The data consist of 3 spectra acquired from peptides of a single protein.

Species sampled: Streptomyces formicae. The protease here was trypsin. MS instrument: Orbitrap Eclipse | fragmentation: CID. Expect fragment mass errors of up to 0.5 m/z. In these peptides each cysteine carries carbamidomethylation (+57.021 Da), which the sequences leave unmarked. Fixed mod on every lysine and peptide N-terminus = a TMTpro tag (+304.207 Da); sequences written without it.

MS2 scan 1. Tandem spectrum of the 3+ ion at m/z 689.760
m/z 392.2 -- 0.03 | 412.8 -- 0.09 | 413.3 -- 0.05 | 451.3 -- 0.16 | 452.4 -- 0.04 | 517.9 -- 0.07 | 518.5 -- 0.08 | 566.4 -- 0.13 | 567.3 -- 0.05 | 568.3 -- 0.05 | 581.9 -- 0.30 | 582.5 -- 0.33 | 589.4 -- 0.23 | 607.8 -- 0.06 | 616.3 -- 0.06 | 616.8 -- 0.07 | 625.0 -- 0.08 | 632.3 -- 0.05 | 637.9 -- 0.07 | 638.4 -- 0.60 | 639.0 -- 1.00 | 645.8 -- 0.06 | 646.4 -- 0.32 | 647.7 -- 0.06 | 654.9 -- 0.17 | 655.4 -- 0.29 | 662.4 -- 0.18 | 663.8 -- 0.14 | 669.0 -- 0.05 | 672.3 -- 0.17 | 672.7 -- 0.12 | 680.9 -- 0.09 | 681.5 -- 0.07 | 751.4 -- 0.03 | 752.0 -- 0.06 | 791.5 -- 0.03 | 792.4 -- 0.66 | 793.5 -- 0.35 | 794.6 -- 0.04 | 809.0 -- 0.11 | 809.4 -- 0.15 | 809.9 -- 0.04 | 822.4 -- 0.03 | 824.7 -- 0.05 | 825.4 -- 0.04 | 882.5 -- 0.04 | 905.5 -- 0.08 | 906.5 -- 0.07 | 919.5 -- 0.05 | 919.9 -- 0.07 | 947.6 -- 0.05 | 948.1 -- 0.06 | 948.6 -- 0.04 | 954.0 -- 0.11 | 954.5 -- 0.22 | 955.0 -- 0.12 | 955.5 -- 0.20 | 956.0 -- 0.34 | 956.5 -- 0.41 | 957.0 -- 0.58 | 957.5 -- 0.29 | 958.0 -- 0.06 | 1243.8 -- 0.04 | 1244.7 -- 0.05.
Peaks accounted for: 451.3 is y1 | 566.4 is y2 | 792.4 is y4 | 905.5 is y5 | 1243.8 is y8 | 392.2 is b1 | 824.7 is b2 | 412.8 is b2(2+) | 581.9 is b5(2+) | 638.4 is b6(2+) | 751.4 is b8(2+) | 809.4 is b9(2+) | 452.4 is y1 iso1 | 567.3 is y2 iso1 | 793.5 is y4 iso1
What it could be:
  SKPLQLPEDK | 99%

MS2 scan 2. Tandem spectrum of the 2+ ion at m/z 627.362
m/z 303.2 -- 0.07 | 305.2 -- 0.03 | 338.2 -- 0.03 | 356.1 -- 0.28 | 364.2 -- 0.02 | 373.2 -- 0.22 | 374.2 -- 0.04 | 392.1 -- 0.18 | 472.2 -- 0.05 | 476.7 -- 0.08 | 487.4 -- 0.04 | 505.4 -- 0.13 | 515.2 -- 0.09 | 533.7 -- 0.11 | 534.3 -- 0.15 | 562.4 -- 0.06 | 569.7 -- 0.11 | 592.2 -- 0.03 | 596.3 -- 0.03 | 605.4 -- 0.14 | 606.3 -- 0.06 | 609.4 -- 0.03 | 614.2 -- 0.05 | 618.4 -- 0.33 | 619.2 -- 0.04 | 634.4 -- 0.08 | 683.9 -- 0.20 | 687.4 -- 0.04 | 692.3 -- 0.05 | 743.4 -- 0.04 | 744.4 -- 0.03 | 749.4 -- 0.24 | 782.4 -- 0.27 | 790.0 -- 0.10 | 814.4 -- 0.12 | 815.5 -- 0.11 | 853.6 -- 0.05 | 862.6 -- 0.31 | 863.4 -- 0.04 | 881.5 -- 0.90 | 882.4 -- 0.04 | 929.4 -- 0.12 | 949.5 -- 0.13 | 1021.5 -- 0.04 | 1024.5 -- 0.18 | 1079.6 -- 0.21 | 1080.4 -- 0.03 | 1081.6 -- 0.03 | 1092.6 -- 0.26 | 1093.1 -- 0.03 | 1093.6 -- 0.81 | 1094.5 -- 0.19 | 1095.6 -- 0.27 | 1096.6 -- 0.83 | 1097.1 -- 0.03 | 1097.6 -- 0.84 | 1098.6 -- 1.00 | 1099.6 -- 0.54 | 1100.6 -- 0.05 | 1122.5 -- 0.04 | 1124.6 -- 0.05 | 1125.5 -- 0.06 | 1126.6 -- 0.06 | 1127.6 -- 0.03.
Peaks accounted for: 373.2 is y3 | 472.2 is y4 | 692.3 is y6 | 749.4 is y7 | 862.6 is y8 | 392.1 is b1 | 505.4 is b2 | 562.4 is b3 | 782.4 is b5 | 881.5 is b6 | 1079.6 is b8 | 356.1 is y3-NH3 | 487.4 is b2-H2O | 364.2 is a1 | 534.3 is a3 | 853.6 is a6 | 618.4 is parent-H2O(2+) | 374.2 is y3 iso1 | 882.4 is b6 iso1
What it could be:
  SLGGYVPTR | 99%

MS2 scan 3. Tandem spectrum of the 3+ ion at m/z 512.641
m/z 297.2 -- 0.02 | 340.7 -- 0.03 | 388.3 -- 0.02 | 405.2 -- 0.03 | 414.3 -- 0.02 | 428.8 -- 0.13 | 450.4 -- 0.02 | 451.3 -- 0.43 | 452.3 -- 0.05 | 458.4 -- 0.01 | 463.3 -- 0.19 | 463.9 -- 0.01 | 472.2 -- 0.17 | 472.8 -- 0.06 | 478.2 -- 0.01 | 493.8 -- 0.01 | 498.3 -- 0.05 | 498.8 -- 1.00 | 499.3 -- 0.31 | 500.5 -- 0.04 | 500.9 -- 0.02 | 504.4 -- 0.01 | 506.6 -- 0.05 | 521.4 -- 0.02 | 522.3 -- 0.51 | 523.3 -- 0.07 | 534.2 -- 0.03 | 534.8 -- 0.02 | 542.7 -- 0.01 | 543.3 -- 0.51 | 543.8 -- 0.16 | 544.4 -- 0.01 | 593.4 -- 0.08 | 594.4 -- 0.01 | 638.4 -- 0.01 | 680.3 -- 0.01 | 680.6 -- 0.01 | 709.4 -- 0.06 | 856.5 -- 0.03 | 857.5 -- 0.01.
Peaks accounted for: 451.3 is y1 | 522.3 is y2 | 593.4 is y3 | 340.7 is y4(2+) | 709.4 is b4 | 856.5 is b5 | 428.8 is b5(2+) | 472.2 is b6(2+) | 543.3 is b8(2+) | 405.2 is y5-H2O(2+) | 463.3 is b6-H2O(2+) | 498.8 is b7-H2O(2+) | 534.2 is b8-H2O(2+) | 506.6 is parent-H2O(3+) | 452.3 is y1 iso1 | 523.3 is y2 iso1 | 594.4 is y3 iso1 | 857.5 is b5 iso1
What it could be:
  VYAAFSAAK | 99%

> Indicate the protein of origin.
Pyruvate dehydrogenase E1 component (KY5_2447, A0A291Q7I9).

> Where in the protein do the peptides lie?
VYAAFSAAK (384-392), SLGGYVPTR (474-482), SKPLQLPEDK (486-495).

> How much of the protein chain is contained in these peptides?
The protein has 910 residues and they cover 28 of them (3%).